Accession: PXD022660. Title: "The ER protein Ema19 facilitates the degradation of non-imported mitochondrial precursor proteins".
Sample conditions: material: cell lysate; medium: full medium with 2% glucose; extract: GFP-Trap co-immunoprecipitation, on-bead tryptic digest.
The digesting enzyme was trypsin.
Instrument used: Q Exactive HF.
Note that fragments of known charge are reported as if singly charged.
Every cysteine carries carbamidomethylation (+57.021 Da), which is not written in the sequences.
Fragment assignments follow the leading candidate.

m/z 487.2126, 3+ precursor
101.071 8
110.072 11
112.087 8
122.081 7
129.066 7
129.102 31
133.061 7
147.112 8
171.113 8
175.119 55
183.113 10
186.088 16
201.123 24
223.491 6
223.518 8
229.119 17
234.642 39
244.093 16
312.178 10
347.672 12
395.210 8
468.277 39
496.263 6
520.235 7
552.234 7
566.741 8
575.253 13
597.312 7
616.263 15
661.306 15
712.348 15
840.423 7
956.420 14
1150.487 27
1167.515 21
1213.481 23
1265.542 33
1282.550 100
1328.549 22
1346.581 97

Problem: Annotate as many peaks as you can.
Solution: 101.07 immonium Q | 110.07 immonium H | 112.09 immonium R-NH3 | 175.12 y1 | 201.12 a2 | 229.12 b2 | 234.64 y3^2 | 347.67 y5-H2O^2 | 468.28 y3 | 520.24 y8-CH4SO^2 | 552.23 y8^2 | 616.26 y9^2 | 712.35 y5 | 956.42 y7 | 1167.52 y9-CH4SO | 1213.48 y9-H2O | 1282.55 y10-CH4SO | 1328.55 y10-H2O

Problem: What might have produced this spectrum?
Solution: IDQM(ox)EDEDHRR, probability 0.99

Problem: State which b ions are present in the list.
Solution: b2.

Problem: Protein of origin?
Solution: Nucleoside transporter FUN26 (FUN26, P31381, Saccharomyces cerevisiae), residues 304 to 314.

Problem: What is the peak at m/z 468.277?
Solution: The ion y3 gives the peak at m/z 468.277; it corresponds to the last 3 residues (HRR), charge 1+.